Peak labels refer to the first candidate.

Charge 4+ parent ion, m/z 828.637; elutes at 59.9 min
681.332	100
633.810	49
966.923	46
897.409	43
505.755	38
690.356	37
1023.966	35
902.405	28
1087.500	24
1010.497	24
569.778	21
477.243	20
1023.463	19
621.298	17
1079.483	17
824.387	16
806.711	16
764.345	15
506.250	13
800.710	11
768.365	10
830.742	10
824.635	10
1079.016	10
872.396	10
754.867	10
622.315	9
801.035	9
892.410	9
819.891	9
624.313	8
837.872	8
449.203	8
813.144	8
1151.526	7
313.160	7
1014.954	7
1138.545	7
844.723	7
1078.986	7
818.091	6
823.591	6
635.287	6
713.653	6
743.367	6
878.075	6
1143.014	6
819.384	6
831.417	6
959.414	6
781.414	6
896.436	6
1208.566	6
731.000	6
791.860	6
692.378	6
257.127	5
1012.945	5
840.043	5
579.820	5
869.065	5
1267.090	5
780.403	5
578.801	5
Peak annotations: 257.127 internal QQ; 449.203 b7 2+; 477.243 y5; 505.755 b8 2+; 569.778 b9 2+; 621.298 b5; 624.313 y6; 633.810 b10 2+; 681.332 y7; 690.356 b11 2+; 754.867 b12 2+; 764.345 y14 2+; 768.365 b6; 780.403 y8; 819.384 b13 2+; 819.891 b13 2+ isotope; 824.387 prec-NH3 4+; 824.635 prec-NH3 4+ isotope; 837.872 y15 2+; 844.723 b20 3+; 897.409 b7; 902.405 y16 2+; 966.923 y17 2+; 1010.497 b8; 1014.954 y18-NH3 2+; 1023.463 y18 2+; 1023.966 y18 2+ isotope; 1078.986 y19-NH3 2+; 1087.500 y19 2+; 1138.545 b9; 1143.014 y20-NH3 2+; 1151.526 y20 2+
Candidate peptides:
1. RFSTEFELQQLEEFKENNM[+15.9949]DVGFGSGTR - 99%
Formula: C143H215N39O50S | Theoretical neutral mass: 3310.5201 Da | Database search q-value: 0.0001 | Taxon: Bos taurus | Neutral mass: 3310.519 Da

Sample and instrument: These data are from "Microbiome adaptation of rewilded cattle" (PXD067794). This one is from Bos taurus. Conditions of this sample: material: feces; setting: rewilded free-ranging herd, forest and coastal foraging; extract: microbial cell protein, in-gel tryptic digest. Proteins were digested with trypsin. The spectra were recorded on timsTOF Pro.